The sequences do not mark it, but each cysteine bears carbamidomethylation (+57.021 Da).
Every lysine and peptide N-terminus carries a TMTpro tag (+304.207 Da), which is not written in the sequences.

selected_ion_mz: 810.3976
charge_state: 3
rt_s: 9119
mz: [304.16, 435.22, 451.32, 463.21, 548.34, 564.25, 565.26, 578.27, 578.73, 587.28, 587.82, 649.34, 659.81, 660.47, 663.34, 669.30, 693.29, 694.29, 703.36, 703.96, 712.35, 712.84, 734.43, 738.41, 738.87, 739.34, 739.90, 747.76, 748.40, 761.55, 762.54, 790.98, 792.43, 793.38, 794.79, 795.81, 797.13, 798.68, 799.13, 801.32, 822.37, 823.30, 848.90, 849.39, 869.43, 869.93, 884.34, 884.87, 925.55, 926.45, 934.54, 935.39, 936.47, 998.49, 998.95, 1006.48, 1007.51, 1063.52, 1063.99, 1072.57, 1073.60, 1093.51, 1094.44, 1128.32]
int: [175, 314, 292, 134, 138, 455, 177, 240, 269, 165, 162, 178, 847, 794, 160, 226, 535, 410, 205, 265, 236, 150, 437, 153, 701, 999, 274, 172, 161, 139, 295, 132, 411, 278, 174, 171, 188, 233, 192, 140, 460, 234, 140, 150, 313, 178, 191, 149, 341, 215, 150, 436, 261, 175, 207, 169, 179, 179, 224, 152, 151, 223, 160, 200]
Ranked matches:
  ATTALYFTYSALEEEMER [99%]
Modifications: only the fixed ones | Chemical formula: C102[13C]7H166N22[15N]2O36S | Precursor error: -3.4 ppm | Share of listed intensity explained: 44% | Source protein: Heme oxygenase 2 (HMOX2, P30519) | Residues: 70-87 | Measured neutral mass: 2428.171 Da | Order not fixed by the main ion series: A1-T3, T8-Y9
Fragment ions:
659.81 b9-H2O++
738.87 b11-H2O++
693.29 y5
822.37 y6
564.25 y4
935.39 y7
925.55 b6
435.22 y3
869.43 b13++
762.54 b5
936.47 y7 13C
578.27 b3
712.35 b10++
823.30 y6 13C
1063.99 b16++
1093.51 y9
1128.32 b17++
649.34 b4
565.26 y4 13C
304.16 y2
998.49 b15++
1006.48 y8
1094.44 y9 13C
1072.57 b7

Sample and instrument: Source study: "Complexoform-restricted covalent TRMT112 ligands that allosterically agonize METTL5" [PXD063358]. The sample analysed here came from Homo sapiens. Ramos cells treated with competitors (50 µM, 3 h) then alkyne probes (10 µM, 1 h); lysate click-conjugated to biotin-azide, streptavidin-enriched, on-bead trypsin digest, TMT labelled, fractionated; C18 nanoLC, Orbitrap MS3-based TMT quantification. Digestion protease: trypsin. Peptide fragmentation: CID. Fragment tolerance: 0.5 m/z.